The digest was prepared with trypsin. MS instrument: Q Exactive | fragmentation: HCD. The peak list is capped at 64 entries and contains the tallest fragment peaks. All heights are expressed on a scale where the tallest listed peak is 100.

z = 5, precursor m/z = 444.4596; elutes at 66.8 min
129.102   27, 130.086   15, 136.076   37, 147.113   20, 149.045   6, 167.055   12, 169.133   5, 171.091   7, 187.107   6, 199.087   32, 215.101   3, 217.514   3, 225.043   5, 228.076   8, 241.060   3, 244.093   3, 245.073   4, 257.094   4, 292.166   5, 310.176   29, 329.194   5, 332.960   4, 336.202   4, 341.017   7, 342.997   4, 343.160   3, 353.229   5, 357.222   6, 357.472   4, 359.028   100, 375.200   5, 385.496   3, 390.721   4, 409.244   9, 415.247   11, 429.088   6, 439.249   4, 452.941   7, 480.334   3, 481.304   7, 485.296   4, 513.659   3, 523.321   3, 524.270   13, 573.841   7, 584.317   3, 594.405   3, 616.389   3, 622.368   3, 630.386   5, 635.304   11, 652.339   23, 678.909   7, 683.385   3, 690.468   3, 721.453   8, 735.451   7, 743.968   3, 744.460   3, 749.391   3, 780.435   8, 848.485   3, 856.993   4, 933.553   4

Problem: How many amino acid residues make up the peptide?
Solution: Residues: 19.

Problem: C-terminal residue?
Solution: Lysine, written K.

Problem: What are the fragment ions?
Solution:
m/z 147.11: y1 +K
m/z 310.18: y2 +Y
m/z 409.24: y3 +V
m/z 524.27: y4 +D
m/z 735.45: y12^2
m/z 749.39: b7
m/z 375.20: b7^2
m/z 439.25: b8^2 +K
m/z 622.37: b11^2 +PLR
m/z 415.25: b11^3
m/z 678.91: b12^2 +L
m/z 452.94: b12^3
m/z 485.30: b13^3 +P
m/z 129.10: y1-H2O
m/z 130.09: y1-NH3
m/z 292.17: y2-H2O
m/z 635.30: y5-NH3
m/z 343.16: int. QDV
m/z 353.23: int. PVR
m/z 652.34: int. PVRPSD
m/z 690.47: int. PLRLPL
m/z 136.08: immonium Y

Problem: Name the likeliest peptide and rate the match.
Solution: PPVRPSDKPLRLPLQDVYK - 0.99

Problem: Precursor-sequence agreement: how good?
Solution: Theory gives m/z 444.4600; the error is then -0.8 ppm.

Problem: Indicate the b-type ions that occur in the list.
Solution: b7, b8, b11, b12 and b13.

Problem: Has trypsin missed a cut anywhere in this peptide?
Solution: The number of missed sites is 1: after R11.